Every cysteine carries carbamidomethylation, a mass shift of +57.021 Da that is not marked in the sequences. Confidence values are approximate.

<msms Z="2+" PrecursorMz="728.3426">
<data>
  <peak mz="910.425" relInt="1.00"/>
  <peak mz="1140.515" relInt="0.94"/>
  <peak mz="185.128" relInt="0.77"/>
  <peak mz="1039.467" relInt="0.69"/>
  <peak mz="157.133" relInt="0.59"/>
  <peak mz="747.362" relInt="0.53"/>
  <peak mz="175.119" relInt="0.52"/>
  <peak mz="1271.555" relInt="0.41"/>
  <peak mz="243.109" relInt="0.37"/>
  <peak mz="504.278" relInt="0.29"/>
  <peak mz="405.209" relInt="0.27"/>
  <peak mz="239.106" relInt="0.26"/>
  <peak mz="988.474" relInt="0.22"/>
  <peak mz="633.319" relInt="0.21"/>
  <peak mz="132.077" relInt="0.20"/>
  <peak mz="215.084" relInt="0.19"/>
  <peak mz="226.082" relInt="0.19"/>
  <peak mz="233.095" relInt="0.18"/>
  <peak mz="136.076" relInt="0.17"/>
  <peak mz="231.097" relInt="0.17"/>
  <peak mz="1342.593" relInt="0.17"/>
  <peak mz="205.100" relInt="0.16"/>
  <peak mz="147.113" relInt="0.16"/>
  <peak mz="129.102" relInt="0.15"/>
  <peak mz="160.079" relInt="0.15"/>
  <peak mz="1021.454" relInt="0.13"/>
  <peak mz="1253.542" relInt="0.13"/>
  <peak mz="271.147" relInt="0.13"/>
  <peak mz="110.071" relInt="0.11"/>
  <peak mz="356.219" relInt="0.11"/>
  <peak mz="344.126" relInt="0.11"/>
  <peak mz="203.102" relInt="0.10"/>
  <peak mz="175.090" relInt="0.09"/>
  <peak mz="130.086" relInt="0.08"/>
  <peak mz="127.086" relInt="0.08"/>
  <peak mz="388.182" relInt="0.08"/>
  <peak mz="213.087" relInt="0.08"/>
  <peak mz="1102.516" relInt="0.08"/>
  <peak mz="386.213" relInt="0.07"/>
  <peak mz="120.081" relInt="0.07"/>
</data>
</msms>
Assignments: y7 910.43, y9 1140.52, b2 185.13, y8 1039.47, a2 157.13, y6 747.36, y1 175.12, y10 1271.56, y4 504.28, y3 405.21, y5 633.32, internal MT-H2O 215.08, internal MT 233.10, imm Y 136.08, internal TE 231.10, y11 1342.59, internal MT-CO 205.10, y8-H2O 1021.45, y10-H2O 1253.54, internal TE-CO 203.10, y3-NH3 388.18, internal TE-H2O 213.09
Top candidate: LAMTEYNEVTER
P(correct): 0.99
Could also be: none
Calculated mass: 1454.6711 Da
Precursor mass error: -0.3 ppm
Backbone bonds with an ion: 10 of 11
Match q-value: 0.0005
Measured neutral mass: 1454.671 Da

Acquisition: Organisms in this study: Spodoptera frugiperda and Trichoplusia ni. Experimental condition: strain: Sf21; material: cells; extract: tryptic peptides, high pH reversed-phase prefractionated; method: MaxQuant Andromeda peak list, HCD FTMS. Enzyme used for proteolysis: trypsin. The software merged each recognised isotope cluster into one peak at charge 1.